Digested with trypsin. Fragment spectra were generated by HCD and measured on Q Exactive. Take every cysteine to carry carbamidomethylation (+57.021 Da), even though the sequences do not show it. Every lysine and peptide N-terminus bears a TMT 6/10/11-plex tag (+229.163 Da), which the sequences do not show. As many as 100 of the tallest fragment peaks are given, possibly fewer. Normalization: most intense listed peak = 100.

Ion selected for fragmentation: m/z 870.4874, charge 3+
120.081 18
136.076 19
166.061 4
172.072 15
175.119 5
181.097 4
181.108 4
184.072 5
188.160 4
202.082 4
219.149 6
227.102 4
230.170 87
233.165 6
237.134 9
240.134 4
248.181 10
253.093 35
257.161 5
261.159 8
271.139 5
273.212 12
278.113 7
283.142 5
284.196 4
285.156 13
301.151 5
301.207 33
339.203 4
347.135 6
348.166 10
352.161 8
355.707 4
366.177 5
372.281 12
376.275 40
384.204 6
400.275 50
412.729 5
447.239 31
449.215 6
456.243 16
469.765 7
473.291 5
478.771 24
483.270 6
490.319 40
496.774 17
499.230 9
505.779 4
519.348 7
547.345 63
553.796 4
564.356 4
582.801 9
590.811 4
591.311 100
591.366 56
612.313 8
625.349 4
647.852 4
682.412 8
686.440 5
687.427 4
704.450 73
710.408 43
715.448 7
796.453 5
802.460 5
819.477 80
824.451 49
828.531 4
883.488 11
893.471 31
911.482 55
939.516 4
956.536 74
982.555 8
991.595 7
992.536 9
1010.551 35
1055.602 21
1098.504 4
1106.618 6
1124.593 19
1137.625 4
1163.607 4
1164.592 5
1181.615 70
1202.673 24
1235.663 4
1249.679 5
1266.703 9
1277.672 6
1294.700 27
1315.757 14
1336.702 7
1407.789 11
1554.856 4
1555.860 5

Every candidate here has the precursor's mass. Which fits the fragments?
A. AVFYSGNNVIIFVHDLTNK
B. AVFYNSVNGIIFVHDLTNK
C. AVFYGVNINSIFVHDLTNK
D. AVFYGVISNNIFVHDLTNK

AVFYNSVNGIIFVHDLTNK, listed as B. Count of matched b and y ions: 18 for A, 22 for B, 17 for C and 17 for D.

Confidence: confident, 99%
Annotated peaks: {"y1": 376.275, "y2": 490.319, "y3": 591.366, "y4": 704.450, "y5": 819.477, "y6": 956.536, "y6^2+": 478.771, "y7": 1055.602, "y8": 1202.673, "y9": 1315.757, "b1": 301.207, "b2": 400.275, "b3": 547.345, "b4": 710.408, "b5": 824.451, "b6": 911.482, "b7": 1010.551, "b8": 1124.593, "b9": 1181.615, "b10": 1294.700, "b11": 1407.789, "b12": 1554.856, "y2-17": 473.291, "y4-18": 686.440, "y4-17": 687.427, "y6-17": 939.516, "y6-18^2+": 469.765, "b6-18": 893.471, "b7-18": 992.536, "b9-18": 1163.607, "b9-17": 1164.592, "b10-17": 1277.672, "a1": 273.212, "a2": 372.281, "a3": 519.348, "a4": 682.412, "a5": 796.453, "a6": 883.488, "a7": 982.555, "a10": 1266.703, "internal NG": 172.072, "internal NS-18": 184.072, "internal NS": 202.082, "internal IF-28": 233.165, "internal VH": 237.134, "internal HD": 253.093, "internal IF": 261.159, "internal VNG": 271.139, "internal YN": 278.113, "internal NSV-18": 283.142, "internal GII": 284.196, "internal NGI": 285.156, "internal NSV": 301.151, "internal VHD": 352.161, "internal HDL": 366.177, "internal FVH": 384.204, "internal FVHD": 499.230, "Imm-F": 120.081, "Imm-Y": 136.076, "cleaved tag": 230.170, "b12 13C": 1555.860}